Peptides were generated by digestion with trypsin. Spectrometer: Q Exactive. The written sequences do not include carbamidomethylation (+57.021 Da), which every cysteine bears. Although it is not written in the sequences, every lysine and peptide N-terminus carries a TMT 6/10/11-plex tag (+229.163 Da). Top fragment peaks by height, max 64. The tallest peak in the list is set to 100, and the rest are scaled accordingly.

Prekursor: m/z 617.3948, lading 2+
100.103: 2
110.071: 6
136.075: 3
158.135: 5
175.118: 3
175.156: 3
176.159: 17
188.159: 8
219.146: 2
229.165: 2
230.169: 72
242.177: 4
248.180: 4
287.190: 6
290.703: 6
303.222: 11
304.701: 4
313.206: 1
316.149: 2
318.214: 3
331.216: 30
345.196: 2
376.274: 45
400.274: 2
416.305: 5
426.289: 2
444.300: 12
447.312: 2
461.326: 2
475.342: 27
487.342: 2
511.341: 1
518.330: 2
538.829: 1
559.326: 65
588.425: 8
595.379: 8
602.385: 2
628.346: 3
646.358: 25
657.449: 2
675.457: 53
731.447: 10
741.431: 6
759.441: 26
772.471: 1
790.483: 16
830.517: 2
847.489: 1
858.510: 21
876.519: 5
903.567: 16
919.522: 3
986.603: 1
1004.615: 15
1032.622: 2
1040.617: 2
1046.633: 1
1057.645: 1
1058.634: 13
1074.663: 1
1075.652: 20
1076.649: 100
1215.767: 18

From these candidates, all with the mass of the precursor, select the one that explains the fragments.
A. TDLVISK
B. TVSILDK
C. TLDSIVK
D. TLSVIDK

C. Matches (b and y ions) = 6 for A, 4 for B, 12 for C and 6 for D.

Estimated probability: 99%
Assignments: 376.274 y_1, 475.342 y_2, 588.425 y_3, 675.457 y_4, 790.483 y_5, 903.567 y_6, 331.216 b_1, 444.300 b_2, 559.326 b_3, 646.358 b_4, 759.441 b_5, 858.510 b_6, 657.449 y_4-H2O, 772.471 y_5-H2O, 426.289 b_2-H2O, 628.346 b_4-H2O, 741.431 b_5-H2O, 303.222 a_1, 416.305 a_2, 731.447 a_5, 830.517 a_6, 316.149 internal LDS, 230.169 intact tag